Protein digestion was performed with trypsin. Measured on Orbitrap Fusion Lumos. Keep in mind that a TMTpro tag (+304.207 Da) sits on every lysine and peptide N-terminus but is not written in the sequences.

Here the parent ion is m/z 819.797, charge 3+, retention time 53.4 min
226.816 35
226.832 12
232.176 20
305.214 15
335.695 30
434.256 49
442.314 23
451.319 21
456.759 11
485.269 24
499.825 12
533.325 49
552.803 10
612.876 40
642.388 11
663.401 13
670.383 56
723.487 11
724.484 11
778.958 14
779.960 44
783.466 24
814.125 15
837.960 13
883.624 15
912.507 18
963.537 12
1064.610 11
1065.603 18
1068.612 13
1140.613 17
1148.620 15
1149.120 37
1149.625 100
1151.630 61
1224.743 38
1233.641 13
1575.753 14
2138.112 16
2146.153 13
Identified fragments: [(451.32, "y1"), (883.62, "y2"), (442.31, "y2^2"), (499.83, "y3^2"), (1224.74, "y5"), (612.88, "y5^2"), (663.40, "y6^2"), (837.96, "y9^2"), (434.26, "b1"), (533.33, "b2"), (670.38, "b3"), (335.70, "b3^2"), (783.47, "b4"), (912.51, "b5"), (456.76, "b5^2"), (485.27, "b6^2"), (1233.64, "b8"), (642.39, "a3"), (814.13, "parent-NH3^3"), (305.21, "intact tag")]
Call: EVHIEGYTPEDKK (prob. 99%)
Modified residues: only the fixed ones
Molecular formula: C92[13C]21H180N20[15N]6O33
Calculated monoisotopic mass: 2456.3733 Da
Matched intensity: 50%
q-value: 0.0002